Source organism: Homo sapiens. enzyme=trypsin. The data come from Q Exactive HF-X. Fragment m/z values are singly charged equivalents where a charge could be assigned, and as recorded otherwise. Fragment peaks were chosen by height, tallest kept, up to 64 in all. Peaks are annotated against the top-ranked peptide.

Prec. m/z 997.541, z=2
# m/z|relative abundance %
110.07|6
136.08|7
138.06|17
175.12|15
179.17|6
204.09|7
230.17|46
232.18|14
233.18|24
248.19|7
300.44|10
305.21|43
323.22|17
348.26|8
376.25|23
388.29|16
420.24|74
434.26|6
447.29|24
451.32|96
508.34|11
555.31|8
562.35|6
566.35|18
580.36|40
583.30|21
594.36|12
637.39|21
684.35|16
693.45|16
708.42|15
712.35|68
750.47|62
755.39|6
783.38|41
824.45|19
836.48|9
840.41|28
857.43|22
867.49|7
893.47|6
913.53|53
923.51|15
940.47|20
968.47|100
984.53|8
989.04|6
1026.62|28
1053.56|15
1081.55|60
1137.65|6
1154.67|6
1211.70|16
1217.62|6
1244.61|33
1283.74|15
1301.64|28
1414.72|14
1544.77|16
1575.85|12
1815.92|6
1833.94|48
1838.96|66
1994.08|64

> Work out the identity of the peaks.
ion	m/z
b6	968.47
y1	451.32
b1	420.24
b3	712.35
precursor	1994.08
y4	750.47
b7	1081.55
y5	913.53
tag ion	305.21
b4	783.38
y2	580.36
b8	1244.61
b5	840.41
y6	1026.62
b9	1301.64
b2	583.30
a6	940.47
a3	684.35
y8	1211.70
y3	693.45
a7	1053.56
b10	1414.72
a2	555.31
imm. Y	136.08
y2-H2O	562.35
y7-NH3	1137.65
precursor-NH3²⁺	989.04
a4	755.39
y7	1154.67

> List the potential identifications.
#1 (+304.21)-DYEAGQLYGLEK(+304.21) - confident

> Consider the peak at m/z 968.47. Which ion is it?
m/z 968.47 = b6; the first 6 residues (DYEAGQ), charge 1+.

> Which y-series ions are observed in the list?
y1, y2, y3, y4, y5, y6, y7 and y8.